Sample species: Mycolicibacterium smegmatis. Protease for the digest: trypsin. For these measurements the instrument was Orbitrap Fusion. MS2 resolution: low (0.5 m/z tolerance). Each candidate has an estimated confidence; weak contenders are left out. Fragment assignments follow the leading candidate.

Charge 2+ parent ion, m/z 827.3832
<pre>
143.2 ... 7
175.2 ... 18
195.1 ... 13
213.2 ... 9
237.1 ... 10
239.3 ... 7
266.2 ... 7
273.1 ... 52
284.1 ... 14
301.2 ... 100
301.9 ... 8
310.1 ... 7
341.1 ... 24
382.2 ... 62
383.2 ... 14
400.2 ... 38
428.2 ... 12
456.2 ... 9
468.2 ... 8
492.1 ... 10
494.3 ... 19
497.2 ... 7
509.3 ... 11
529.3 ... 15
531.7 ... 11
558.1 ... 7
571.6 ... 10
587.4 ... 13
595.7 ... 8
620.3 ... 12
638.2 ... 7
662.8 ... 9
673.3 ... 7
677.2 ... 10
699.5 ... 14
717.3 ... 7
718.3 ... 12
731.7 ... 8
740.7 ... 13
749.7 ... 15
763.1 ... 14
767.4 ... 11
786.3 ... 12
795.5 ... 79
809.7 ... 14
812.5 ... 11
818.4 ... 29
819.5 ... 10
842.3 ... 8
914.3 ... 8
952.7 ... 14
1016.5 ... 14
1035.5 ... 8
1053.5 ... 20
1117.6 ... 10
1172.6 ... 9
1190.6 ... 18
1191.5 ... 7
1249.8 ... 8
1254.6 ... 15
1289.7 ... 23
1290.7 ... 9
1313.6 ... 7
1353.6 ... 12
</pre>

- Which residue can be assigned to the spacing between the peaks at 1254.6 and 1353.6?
  The separation is 99.0, consistent with valine (V) at residue mass 99.1.

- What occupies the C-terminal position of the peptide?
  Lysine, i.e. K.

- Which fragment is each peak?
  {"y2": 284.1, "y3": 341.1, "y4": 456.2, "y6": 699.5, "y7": 812.5, "y9": 1016.5, "y10": 1117.6, "y11": 1254.6, "y12": 1353.6, "b2": 301.2, "b3": 400.2, "b5": 638.2, "b7": 842.3, "b11": 1313.6, "y2-H2O": 266.2, "y7-NH3": 795.5, "b3-H2O": 382.2, "b5-H2O": 620.3, "a2": 273.1, "a4": 509.3, "b6-H2O or y12++": 677.2, "precursor-H2O++": 818.4, "b3-H2O isotope": 383.2}

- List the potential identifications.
  1) HYVHTGM(ox)IGWDGHK 0.99

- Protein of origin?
  L-cysteine:1D-myo-inositol 2-amino-2-deoxy-alpha-D-glucopyranoside ligase (mshC, A0QZY0), residues 276 to 289.